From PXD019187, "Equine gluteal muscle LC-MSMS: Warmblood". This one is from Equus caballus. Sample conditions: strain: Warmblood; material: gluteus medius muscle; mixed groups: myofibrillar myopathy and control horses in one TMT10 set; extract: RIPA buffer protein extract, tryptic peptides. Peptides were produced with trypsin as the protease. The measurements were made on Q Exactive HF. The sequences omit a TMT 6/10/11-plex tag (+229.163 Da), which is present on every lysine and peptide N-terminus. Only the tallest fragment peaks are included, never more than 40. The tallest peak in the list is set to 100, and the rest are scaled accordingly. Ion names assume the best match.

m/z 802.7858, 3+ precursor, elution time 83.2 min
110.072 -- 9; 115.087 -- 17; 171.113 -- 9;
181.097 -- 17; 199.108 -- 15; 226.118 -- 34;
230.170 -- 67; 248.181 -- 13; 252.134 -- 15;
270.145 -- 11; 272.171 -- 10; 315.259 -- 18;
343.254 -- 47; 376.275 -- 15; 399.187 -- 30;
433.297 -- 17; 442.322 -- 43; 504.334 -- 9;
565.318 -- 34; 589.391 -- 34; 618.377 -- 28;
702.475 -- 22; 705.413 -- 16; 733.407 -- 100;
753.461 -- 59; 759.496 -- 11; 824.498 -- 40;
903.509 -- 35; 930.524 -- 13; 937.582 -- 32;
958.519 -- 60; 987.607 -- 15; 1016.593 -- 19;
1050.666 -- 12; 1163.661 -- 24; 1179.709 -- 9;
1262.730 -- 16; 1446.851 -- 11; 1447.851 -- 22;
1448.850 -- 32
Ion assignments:
tag ion: 230.17
internal TPA-H2O: 252.13
internal TPA: 270.15
y2: 272.17
internal PTAE: 399.19
b3: 565.32
a5: 705.41
b5: 733.41
y7: 753.46
y8: 824.50
a7: 930.52
y9: 937.58
b7: 958.52
y10: 1050.67
y11: 1179.71
y14: 1448.85
Sequence: FSTPAPQPTAELLAPTVLAPR
Certainty: 90%
Formula: C108[13C]4H181N26[15N]O31
Calculated mass: 2405.3521 Da
Source protein: Synaptopodin 2-like protein (SYNPO2L, F7DZH1)
Protein positions: 944-964
Taxon: Equus caballus
Neutral mass: 2405.336 Da
Probably co-isolated: LVFLGLDNAGK, 2+, precursor 802.99. Ions: y1 376.28, y2 433.30, b2 442.32, y3 504.33, b3 589.39, y4 618.38, b4 702.48, b5 759.50, y7 903.51, b7 987.61, y8 1016.59, y9 1163.66, y10 1262.73